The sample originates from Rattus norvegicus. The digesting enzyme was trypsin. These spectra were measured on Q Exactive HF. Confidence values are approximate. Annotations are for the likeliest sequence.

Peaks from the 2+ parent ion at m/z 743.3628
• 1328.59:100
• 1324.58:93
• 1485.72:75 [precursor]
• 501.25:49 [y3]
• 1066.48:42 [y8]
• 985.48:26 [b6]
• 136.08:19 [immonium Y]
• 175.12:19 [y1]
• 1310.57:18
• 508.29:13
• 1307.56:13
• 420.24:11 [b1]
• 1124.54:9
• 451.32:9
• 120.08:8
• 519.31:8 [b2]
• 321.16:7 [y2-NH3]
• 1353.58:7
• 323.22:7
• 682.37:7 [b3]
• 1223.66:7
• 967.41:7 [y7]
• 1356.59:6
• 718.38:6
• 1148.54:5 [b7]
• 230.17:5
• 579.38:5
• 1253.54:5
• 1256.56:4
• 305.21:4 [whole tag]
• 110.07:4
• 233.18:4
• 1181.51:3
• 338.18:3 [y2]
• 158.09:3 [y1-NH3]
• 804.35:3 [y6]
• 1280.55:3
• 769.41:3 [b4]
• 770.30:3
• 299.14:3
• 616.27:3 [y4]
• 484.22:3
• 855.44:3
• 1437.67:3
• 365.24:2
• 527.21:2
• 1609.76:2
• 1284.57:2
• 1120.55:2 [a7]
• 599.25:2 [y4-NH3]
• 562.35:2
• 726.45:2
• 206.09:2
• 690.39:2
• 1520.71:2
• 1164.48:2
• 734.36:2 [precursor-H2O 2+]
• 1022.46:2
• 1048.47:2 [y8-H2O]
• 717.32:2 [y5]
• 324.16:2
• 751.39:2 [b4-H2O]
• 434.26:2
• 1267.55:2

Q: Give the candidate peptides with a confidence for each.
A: [+304.2071]-DVYSTDYYR
Est. probability: 99%
Could also be: none in contention